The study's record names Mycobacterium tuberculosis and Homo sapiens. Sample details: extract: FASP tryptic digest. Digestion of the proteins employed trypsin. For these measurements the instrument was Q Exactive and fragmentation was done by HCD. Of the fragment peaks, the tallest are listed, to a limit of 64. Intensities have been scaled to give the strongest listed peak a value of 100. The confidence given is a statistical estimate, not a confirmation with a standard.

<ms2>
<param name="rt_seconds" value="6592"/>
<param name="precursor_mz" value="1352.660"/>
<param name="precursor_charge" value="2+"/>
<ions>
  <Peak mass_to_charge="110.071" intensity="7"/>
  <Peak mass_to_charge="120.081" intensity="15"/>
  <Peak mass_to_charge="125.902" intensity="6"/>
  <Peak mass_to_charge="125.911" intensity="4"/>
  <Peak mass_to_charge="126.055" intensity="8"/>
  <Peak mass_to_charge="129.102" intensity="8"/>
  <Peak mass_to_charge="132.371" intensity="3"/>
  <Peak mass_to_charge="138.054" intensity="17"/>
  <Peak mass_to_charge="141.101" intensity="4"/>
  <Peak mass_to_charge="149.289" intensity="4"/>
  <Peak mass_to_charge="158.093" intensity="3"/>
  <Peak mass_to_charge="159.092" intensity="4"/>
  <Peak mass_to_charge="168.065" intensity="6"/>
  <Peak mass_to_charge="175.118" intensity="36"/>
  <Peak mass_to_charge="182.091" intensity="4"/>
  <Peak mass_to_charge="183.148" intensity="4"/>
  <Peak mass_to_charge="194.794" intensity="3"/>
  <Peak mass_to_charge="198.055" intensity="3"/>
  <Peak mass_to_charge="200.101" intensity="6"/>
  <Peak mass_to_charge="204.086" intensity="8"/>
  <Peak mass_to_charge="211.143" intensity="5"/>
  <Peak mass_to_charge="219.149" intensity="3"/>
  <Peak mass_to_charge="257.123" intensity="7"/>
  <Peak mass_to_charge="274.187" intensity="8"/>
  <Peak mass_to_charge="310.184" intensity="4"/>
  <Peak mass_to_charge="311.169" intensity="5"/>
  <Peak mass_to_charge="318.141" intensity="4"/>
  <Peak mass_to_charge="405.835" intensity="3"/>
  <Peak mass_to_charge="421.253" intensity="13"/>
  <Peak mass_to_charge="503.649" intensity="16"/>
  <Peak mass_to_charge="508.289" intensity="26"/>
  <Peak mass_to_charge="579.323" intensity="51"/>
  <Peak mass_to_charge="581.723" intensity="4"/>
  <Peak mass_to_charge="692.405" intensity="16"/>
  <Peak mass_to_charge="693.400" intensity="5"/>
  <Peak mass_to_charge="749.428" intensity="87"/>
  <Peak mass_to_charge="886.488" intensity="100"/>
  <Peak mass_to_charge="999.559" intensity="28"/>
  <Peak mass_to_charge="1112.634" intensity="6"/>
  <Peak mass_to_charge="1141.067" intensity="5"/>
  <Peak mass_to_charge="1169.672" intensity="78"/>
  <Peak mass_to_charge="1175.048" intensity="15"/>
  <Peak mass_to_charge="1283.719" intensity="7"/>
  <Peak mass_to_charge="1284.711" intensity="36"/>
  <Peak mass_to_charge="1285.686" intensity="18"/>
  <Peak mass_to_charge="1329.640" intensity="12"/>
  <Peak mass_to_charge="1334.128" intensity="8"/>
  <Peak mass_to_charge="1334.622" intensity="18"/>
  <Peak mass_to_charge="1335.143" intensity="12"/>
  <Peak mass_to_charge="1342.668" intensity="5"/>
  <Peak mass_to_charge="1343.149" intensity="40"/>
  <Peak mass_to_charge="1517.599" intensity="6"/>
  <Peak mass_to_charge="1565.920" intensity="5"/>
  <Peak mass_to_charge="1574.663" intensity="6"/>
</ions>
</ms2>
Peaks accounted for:
m/z 175.118: y1
m/z 274.187: y2
m/z 421.253: y3
m/z 508.289: y4
m/z 579.323: y5
m/z 692.405: y6
m/z 749.428: y7
m/z 886.488: y8
m/z 999.559: y9
m/z 1169.672: y11
m/z 1283.719: y12
m/z 200.101: b2
m/z 257.123: b3
m/z 158.093: y1-17
m/z 182.091: b2-18
m/z 1574.663: b17-18
m/z 183.148: int. PL-28
m/z 211.143: int. PL
m/z 110.071: H immonium
m/z 120.081: F immonium
Best hit: QAGVCFGDSGSPLVCNGLIHGIASFVR (99%)
Calculated monoisotopic mass: 2703.3261 Da
Share of listed intensity explained: 62%
Backbone bonds with an ion: 13 of 26
From protein: Neutrophil elastase (ELANE, P08246)
Precursor neutral mass: 2703.305 Da